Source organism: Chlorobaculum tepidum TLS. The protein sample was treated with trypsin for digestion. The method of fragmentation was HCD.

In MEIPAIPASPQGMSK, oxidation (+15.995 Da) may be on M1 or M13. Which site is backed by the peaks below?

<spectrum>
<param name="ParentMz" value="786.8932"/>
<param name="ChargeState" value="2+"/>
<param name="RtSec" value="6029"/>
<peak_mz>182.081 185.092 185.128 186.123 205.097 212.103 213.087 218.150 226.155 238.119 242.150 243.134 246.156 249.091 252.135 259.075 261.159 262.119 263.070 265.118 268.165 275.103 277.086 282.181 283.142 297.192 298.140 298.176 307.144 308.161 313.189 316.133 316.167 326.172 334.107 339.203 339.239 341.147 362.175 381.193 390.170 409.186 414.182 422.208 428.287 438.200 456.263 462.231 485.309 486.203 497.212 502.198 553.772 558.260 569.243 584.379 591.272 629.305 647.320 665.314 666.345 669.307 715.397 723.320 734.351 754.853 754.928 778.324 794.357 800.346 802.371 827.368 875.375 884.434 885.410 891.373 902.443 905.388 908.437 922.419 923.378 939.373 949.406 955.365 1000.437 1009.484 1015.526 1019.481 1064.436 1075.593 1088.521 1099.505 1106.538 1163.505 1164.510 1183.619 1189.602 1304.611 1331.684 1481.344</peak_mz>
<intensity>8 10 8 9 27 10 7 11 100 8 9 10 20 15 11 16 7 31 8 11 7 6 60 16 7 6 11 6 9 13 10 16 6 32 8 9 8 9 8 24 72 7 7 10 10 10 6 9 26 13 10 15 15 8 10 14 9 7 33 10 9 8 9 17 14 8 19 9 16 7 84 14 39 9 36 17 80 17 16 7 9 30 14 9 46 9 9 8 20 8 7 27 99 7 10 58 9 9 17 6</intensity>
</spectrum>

It is on M1, making the peptide M(+15.99)EIPAIPASPQGMSK. Placement on M1 fits b2+ at 277.086, b3+ at 390.170 and y9+ at 902.443; placement on M13 does not.

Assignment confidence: very strong, 99%
Marked peaks:
- 213.087: b2-CH4SO+
- 249.091: a2+
- 259.075: b2-H2O+
- 277.086: b2+
- 282.181: int. IPA
- 283.142: int. PQG
- 326.172: b3-CH4SO+
- 362.175: a3+
- 390.170: b3+
- 414.182: int. PQGM
- 422.208: y4+
- 558.260: b5+
- 629.305: y6-H2O+
- 647.320: y6+
- 734.351: y7+
- 884.434: y9-H2O+
- 885.410: y9-NH3+
- 902.443: y9+
- 1015.526: y10+
- 1183.619: y12+
Likely co-fragmented peptide: GFGFVDM(+15.99)PNESEAR (2+), giving b2+ 205.097, y2+ 246.156, b3+ 262.119, b4+ 409.186, y4+ 462.231, y5+ 591.272, y7+ 802.371, y8+ 949.406, y9+ 1064.436, y10+ 1163.505